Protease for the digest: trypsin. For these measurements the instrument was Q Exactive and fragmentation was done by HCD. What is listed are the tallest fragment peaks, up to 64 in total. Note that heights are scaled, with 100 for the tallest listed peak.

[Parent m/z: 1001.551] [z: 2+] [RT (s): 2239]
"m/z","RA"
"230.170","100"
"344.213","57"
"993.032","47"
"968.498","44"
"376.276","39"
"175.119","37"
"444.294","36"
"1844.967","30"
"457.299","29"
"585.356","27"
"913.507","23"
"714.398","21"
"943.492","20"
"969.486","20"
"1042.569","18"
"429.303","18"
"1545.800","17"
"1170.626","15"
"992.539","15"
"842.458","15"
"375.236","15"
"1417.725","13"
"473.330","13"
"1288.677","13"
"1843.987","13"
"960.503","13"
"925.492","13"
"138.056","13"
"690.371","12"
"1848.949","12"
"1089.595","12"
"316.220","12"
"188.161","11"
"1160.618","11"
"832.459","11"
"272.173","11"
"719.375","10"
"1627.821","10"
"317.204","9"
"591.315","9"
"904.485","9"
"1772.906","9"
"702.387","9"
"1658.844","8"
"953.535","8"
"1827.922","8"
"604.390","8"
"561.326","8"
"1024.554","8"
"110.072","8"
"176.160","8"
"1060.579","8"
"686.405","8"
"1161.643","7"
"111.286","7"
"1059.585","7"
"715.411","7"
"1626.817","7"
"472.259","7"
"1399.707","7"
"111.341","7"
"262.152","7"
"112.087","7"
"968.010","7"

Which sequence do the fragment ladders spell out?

The precursor ion (m/z 1001.551, charge 2+) has a neutral mass of 2001.087 Da.

The y ions, taken from the C-terminus, build up from water plus a proton (19.018):
y1 175.119: +156.101 = R
y2 262.152: +87.033 = S
y3 375.236: +113.084 = L/I
y5 591.315: +216.079 = maybe D + T, or E + S; order not shown
y6 719.375: +128.060 = Q
y7 832.459: +113.084 = L/I
y8 960.503: +128.044 = Q
y9 1059.585: +99.082 = V
y10 1160.618: +101.033 = T
y11 1288.677: +128.059 = Q
y12 1417.725: +129.048 = E
y13 1545.800: +128.075 = Q
From the last y ion to the intact peptide (MH+): 456.29 = maybe A + R, or L/I + N, or Q + V, after taking off the terminal +229.16; order not shown

The b ions, taken from the N-terminus, build up from a proton (1.007):
b1 344.213: +343.206 = N with the terminal +229.16
b2 457.299: +113.086 = L/I
b3 585.356: +128.057 = Q
b4 714.398: +129.042 = E
b5 842.458: +128.060 = Q
b6 943.492: +101.034 = T
b7 1042.569: +99.077 = V
b8 1170.626: +128.057 = Q

So far the sequence reads [TMT6plex]-NLQEQTVQLQ[216.079]LSR, with masses in place of the unread parts. Mass does not tell L from I, so L stands for either.

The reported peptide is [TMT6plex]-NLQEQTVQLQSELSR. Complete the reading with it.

The gap of 216.079 is SE, calculated 216.075.
The peptide's calculated mass is 2001.069 Da.

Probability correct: 90%
What each peak is: R-NH3 immonium 112.087; y1 175.119; tag ion 230.170; y2 262.152; a1 316.220; b1 344.213; y3 375.236; a2 429.303; b2 457.299; b3 585.356; y5 591.315; a4 686.405; b4 714.398; y6 719.375; y7 832.459; b5 842.458; b6-H2O 925.492; b6 943.492; y8 960.503; prec-H2O++ 992.539; prec-NH3++ 993.032; b7-H2O 1024.554; b7 1042.569; y9 1059.585; y9 M+1 1060.579; y10 1160.618; b8 1170.626; y11 1288.677; y12-H2O 1399.707; y12 1417.725; y13 1545.800; b12 1627.821; y14 1658.844